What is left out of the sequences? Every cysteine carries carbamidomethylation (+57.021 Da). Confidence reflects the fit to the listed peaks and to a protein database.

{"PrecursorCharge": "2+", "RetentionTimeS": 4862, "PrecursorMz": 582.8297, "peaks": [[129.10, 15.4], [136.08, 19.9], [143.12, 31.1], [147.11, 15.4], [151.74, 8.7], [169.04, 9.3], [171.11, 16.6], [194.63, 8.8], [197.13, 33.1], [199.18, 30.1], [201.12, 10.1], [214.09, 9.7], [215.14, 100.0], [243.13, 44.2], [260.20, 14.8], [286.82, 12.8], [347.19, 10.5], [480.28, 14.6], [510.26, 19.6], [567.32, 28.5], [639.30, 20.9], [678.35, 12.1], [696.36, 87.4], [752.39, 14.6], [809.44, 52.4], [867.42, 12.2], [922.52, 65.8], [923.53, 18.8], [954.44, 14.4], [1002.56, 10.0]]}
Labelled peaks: {"y1 +K": 147.11, "y2 +L": 260.20, "y4 +GY": 480.28, "y5 +S": 567.32, "y6 +E": 696.36, "y7 +I": 809.44, "y8 +L": 922.52, "b2 +EI": 243.13, "y1-H2O": 129.10, "y6-H2O": 678.35, "a2": 215.14, "Imm-Y": 136.08}
ID: EILIESGYLK
Probability correct: 0.99
Also possible: none
Modified residues: none
Molecular formula: C54H89N11O17
Precursor error: +0.9 ppm
Cleavages seen: 7 of 9
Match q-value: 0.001
Taxon: Hypsibius exemplaris
Precursor neutral mass: 1163.645 Da
Order not shown by the fragments: E1-I2, G7-Y8

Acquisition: Organisms in this study: Ramazzottius varieornatus and Hypsibius exemplaris. Experimental condition: material: storage cells; treatment: starved 48 h. Proteolysis was carried out with trypsin. Spectra were recorded on Orbitrap Exploris 480 using HCD fragmentation.